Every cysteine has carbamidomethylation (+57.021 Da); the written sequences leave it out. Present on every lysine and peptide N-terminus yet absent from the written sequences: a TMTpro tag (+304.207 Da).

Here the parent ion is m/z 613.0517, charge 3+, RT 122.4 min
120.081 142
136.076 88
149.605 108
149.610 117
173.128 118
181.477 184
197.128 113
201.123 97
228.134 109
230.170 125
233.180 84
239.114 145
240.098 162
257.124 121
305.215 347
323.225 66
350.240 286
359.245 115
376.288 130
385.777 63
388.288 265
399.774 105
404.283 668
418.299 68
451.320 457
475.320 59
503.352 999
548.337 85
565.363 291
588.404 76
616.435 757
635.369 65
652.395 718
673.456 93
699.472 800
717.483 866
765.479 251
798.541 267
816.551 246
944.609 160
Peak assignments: 451.320 [y(1) +K], 565.363 [y(2) +N], 652.395 [y(3) +S], 765.479 [y(4) +L], 404.283 [b(1) +V], 503.352 [b(2) +V], 616.435 [b(3) +I], 717.483 [b(4) +T], 816.551 [b(5) +V], 944.609 [b(6) +Q], 548.337 [y(2)-NH3], 635.369 [y(3)-NH3], 699.472 [b(4)-H2O], 798.541 [b(5)-H2O], 376.288 [a(1)], 173.128 [internal TV-CO], 201.123 [internal TV], 228.134 [internal VQ], 257.124 [internal QQ], 305.215 [cleaved tag]
Candidate: VVITVQQLSNK
P(correct): 99%
Runners-up: nothing close
Mods: only the fixed ones
Elemental formula: C70[13C]14H147N17[15N]4O23
Error: +0.2 ppm
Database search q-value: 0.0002
Neutral mass: 1836.133 Da
Order taken from the database: none

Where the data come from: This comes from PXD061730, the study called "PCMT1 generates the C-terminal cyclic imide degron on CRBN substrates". Organisms in this study: Homo sapiens and Mus musculus. Peptides were generated by digestion with trypsin. Data were collected with HCD fragmentation on Orbitrap Eclipse.